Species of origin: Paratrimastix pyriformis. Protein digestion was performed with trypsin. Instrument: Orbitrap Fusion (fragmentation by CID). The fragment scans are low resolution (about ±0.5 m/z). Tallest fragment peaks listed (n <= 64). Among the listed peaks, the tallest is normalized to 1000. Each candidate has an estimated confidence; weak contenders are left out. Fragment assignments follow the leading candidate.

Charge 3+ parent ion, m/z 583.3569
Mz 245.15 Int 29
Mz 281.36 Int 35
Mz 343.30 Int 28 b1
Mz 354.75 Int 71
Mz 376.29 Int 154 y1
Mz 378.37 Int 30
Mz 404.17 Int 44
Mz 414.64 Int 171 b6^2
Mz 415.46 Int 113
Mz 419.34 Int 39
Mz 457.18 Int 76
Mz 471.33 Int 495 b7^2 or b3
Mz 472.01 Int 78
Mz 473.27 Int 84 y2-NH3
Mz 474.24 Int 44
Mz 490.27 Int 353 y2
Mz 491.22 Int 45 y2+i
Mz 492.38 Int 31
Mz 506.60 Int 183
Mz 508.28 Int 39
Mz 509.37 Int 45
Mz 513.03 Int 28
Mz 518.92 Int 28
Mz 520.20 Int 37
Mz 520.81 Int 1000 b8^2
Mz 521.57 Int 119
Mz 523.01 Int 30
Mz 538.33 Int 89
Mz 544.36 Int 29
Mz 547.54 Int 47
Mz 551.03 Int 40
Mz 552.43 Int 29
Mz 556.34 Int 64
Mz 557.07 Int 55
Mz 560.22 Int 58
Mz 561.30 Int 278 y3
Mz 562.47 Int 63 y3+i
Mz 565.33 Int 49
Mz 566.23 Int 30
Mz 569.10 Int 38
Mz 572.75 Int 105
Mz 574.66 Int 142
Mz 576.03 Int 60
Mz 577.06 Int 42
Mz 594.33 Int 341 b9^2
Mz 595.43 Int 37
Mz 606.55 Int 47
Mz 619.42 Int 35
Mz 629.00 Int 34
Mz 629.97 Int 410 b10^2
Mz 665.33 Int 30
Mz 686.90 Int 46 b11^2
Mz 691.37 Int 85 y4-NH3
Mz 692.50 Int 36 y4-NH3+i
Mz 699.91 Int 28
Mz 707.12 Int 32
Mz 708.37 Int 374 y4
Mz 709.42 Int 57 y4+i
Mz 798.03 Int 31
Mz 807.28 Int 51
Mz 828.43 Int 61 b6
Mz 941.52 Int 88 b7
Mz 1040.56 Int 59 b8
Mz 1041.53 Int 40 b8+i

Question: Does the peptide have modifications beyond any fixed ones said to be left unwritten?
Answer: Yes. To report: a TMT 6/10/11-plex tag on the N-terminus, oxidation on M6 and a TMT 6/10/11-plex tag on K12.

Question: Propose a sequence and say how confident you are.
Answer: {"(tmt)-LAGLPM(ox)LVFANK(tmt)": "99%"}

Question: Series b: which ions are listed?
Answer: b1, b6, b7, b8, b9, b10 and b11.

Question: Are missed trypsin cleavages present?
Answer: Count: 0.